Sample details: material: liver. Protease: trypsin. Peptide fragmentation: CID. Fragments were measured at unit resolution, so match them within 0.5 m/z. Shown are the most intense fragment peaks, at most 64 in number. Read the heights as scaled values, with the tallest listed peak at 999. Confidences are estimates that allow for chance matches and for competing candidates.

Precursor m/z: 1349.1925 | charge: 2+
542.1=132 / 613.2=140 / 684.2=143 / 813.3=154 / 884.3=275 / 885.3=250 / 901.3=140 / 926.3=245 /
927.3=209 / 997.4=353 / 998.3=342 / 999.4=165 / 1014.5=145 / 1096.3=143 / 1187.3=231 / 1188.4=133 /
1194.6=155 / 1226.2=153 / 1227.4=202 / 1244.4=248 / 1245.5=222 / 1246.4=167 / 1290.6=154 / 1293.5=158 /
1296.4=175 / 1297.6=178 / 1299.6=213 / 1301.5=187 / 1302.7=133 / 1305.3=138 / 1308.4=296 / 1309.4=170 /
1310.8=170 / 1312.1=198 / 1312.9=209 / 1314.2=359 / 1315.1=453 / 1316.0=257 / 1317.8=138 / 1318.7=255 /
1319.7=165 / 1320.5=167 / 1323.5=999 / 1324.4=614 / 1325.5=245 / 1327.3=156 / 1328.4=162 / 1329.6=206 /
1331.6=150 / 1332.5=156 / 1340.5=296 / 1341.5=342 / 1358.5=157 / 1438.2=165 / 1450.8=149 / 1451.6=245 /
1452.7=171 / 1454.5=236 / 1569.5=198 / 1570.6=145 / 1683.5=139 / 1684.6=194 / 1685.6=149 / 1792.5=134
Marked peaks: 926.3 = y(9), 1096.3 = y(11), 1683.5 = y(16), 901.3 = b(8), 1014.5 = b(9), 1244.4 = b(11), 1454.5 = b(13), 1323.5 = y(13)-NH3, 542.1 = b(4)-NH3, 613.2 = b(5)-NH3, 684.2 = b(6)-NH3, 813.3 = b(7)-NH3, 884.3 = b(8)-NH3, 997.4 = b(9)-NH3, 1227.4 = b(11)-NH3, 1245.5 = b(11) isotope, 1324.4 = y(13)-NH3 isotope
ID: [+57.0215]-QFLLAAEAIDDIPFGITSNSGVFSK
P(correct): 35%
Alternative assignments: none found